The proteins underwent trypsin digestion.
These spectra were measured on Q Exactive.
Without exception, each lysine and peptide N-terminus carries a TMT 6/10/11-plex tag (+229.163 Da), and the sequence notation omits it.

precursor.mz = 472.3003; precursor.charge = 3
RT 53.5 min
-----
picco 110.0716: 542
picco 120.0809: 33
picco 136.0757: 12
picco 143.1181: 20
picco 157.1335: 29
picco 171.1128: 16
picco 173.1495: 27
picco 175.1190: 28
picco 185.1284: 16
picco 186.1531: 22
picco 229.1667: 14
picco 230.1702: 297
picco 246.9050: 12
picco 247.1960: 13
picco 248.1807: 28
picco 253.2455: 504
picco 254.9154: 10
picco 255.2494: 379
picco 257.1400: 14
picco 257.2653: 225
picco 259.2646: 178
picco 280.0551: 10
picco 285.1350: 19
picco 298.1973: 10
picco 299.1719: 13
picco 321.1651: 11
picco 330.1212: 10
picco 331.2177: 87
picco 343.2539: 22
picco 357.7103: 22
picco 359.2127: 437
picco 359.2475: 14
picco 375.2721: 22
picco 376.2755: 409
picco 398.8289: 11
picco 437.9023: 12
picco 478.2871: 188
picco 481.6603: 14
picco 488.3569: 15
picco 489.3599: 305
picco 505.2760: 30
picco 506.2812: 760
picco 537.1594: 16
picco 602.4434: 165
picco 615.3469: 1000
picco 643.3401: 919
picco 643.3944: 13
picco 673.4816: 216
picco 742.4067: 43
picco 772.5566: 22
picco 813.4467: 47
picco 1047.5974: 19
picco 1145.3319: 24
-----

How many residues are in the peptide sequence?
It contains 8 residues.

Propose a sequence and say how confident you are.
{"EFHVALLK": "secure"}

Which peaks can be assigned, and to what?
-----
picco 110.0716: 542 imm(H)
picco 120.0809: 33 imm(F)
picco 136.0757: 12 unassigned
picco 143.1181: 20 int(VA-CO)
picco 157.1335: 29 int(AL-CO)
picco 171.1128: 16 int(VA)
picco 173.1495: 27 unassigned
picco 175.1190: 28 unassigned
picco 185.1284: 16 int(AL)
picco 186.1531: 22 unassigned
picco 229.1667: 14 unassigned
picco 230.1702: 297 whole tag
picco 246.9050: 12 unassigned
picco 247.1960: 13 unassigned
picco 248.1807: 28 unassigned
picco 253.2455: 504 unassigned
picco 254.9154: 10 unassigned
picco 255.2494: 379 unassigned
picco 257.1400: 14 int(FH-CO)
picco 257.2653: 225 unassigned
picco 259.2646: 178 unassigned
picco 280.0551: 10 unassigned
picco 285.1350: 19 int(FH)
picco 298.1973: 10 unassigned
picco 299.1719: 13 unassigned
picco 321.1651: 11 unassigned
picco 330.1212: 10 unassigned
picco 331.2177: 87 a1+
picco 343.2539: 22 unassigned
picco 357.7103: 22 unassigned
picco 359.2127: 437 b1+
picco 359.2475: 14 y1-NH3+
picco 375.2721: 22 unassigned
picco 376.2755: 409 y1+
picco 398.8289: 11 unassigned
picco 437.9023: 12 unassigned
picco 478.2871: 188 a2+
picco 481.6603: 14 unassigned
picco 488.3569: 15 unassigned
picco 489.3599: 305 y2+
picco 505.2760: 30 unassigned
picco 506.2812: 760 b2+
picco 537.1594: 16 unassigned
picco 602.4434: 165 y3+
picco 615.3469: 1000 a3+
picco 643.3401: 919 b3+
picco 643.3944: 13 unassigned
picco 673.4816: 216 y4+
picco 742.4067: 43 b4+
picco 772.5566: 22 y5+
picco 813.4467: 47 b5+
picco 1047.5974: 19 unassigned
picco 1145.3319: 24 unassigned
-----

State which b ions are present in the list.
b1, b2, b3, b4 and b5.